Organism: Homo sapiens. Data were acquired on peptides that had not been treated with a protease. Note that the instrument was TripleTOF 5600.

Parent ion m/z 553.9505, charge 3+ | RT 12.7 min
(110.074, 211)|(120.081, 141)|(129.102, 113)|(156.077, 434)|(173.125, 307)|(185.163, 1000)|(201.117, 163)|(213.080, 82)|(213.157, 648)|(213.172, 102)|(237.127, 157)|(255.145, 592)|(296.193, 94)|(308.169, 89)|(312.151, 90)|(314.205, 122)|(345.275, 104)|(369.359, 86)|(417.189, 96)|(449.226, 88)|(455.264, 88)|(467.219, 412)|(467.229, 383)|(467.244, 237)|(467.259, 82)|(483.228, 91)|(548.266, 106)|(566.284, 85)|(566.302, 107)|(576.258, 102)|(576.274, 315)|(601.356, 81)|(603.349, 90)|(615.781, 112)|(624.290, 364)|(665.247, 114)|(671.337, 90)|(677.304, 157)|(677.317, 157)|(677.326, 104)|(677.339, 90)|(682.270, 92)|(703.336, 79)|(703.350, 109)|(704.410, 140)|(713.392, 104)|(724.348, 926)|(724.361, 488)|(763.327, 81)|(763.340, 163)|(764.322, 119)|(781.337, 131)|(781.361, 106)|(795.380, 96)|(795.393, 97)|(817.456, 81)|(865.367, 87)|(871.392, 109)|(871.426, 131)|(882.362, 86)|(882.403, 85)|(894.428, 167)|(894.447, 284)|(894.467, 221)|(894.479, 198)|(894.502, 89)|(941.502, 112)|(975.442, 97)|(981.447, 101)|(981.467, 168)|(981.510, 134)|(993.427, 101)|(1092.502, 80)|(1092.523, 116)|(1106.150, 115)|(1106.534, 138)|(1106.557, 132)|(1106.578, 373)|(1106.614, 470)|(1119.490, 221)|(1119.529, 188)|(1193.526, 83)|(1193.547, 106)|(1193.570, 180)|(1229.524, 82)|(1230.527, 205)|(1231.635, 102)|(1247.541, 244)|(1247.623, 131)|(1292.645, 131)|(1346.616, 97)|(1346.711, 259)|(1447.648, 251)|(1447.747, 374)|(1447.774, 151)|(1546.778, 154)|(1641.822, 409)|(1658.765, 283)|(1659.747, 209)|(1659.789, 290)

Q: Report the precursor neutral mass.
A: Computed: 1658.830 Da. Method: (m/z − 1.00728) × 3.

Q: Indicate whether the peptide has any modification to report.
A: No modification to report.

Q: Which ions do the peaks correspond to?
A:
y1: 156.077
y2: 255.145
y4: 467.229
y5: 566.302
y6: 703.350
y10: 1119.490
y11: 1247.541
y11²⁺: 624.290
y12: 1346.616
y13: 1447.648
y13²⁺: 724.348
y13³⁺: 483.228
y14: 1546.778
b2: 213.157
b3: 314.205
b11: 1193.570
y4-H2O: 449.226
y11-H2O: 1229.524
y11-NH3: 1230.527
y11-NH3²⁺: 615.781
b3-H2O: 296.193
a2: 185.163
prec-NH3³⁺: 548.266
internal-AHV: 308.169
internal-VPD: 312.151
H immonium: 110.074

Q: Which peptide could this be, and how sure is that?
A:
1) LVTVQDTEAHVPDVH (99%)